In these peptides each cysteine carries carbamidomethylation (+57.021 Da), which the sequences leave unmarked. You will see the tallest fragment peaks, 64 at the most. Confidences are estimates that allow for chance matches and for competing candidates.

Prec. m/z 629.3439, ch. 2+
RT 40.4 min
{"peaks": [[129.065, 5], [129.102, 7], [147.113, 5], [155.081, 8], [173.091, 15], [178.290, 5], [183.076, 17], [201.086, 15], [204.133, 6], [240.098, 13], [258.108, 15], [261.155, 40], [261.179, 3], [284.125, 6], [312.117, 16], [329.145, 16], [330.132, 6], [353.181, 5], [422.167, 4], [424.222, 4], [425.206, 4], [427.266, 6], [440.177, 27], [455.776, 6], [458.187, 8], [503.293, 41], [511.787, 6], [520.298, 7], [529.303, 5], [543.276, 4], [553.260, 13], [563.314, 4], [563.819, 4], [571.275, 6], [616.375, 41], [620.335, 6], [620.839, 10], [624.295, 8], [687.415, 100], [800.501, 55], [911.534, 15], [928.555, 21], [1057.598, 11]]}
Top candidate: EAEQLALK(gg)GGK
Assignment confidence: 0.50
Other contenders: EAEQIALK(gg)GGK (prob. 0.50)
I/L variants: identical fragment masses.
Observed mass: 1256.673 Da
Assignments for the leading candidate: 147.113 = y1 +K; 204.133 = y2 +G; 261.155 = y3 +G; 503.293 = y4 +K(gg); 616.375 = y5 +L; 687.415 = y6 +A; 800.501 = y7 +L; 928.555 = y8 +Q; 1057.598 = y9 +E; 529.303 = y9++; 201.086 = b2 +EA; 330.132 = b3 +E; 458.187 = b4 +Q; 571.275 = b5 +L; 129.102 = y1-H2O; 911.534 = y8-NH3; 520.298 = y9-H2O++; 183.076 = b2-H2O; 312.117 = b3-H2O; 440.177 = b4-H2O; 553.260 = b5-H2O; 624.295 = b6-H2O; 173.091 = a2; 543.276 = a5; 620.335 = parent-H2O++; 240.098 = internal-EQ-H2O; 258.108 = internal-EQ; 329.145 = internal-AEQ; 427.266 = internal-ALK(gg)

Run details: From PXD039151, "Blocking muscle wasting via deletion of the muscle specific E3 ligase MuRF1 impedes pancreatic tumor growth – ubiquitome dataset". The specimen is from Mus musculus. Sample details: material: tibialis anterior muscle (pooled); extract: diGly (K-ε-GG) ubiquitin remnant peptide enrichment. Cleaved with trypsin. These are HCD spectra acquired on Orbitrap Fusion Lumos.